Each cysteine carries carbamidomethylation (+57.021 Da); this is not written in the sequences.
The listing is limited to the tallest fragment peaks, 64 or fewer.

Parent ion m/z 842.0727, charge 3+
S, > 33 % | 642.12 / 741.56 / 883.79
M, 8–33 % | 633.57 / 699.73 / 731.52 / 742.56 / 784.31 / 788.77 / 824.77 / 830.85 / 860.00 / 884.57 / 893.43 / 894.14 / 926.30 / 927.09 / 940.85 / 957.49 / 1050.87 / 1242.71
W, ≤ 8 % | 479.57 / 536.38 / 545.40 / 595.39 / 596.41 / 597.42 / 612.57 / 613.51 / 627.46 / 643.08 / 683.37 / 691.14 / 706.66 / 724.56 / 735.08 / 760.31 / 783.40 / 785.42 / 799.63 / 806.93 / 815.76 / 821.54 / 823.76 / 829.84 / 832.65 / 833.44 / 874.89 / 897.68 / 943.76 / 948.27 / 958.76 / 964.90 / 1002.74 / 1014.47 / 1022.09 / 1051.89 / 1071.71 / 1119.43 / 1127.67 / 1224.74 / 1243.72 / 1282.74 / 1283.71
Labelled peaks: 545.40 [y(4)] | 731.52 [y(6)] | 957.49 [y(8)] | 1014.47 [y(9)] | 1071.71 [y(10)] | 1282.74 [y(12)] | 642.12 [y(12)^2] | 699.73 [y(13)^2] | 735.08 [y(14)^2] | 627.46 [b(6)] | 741.56 [b(7)] | 1127.67 [b(10)] | 1242.71 [b(11)] | 784.31 [b(15)^2] | 897.68 [b(17)^2] | 926.30 [b(18)^2] | 742.56 [b(7)+i] | 1243.72 [b(11)+i] | 1283.71 [y(12)+i]
Peptide candidates:
- KIDAAQNW[Oxidation]LADPNGGPEGEEQIR	0.65
- another sequence or form	0.35
Precursor neutral mass: 2523.196 Da

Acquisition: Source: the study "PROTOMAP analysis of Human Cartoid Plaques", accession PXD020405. This sample is of Homo sapiens origin. Sample conditions: material: carotid atherosclerotic plaque tissue; clinical group: carotid atherosclerosis; method: SDS-PAGE in-gel tryptic digest, label-free LC-MS/MS; fraction: gel band 4. Cleavage enzyme: trypsin. Peptide fragmentation: CID. Fragment tolerance: 0.5 m/z.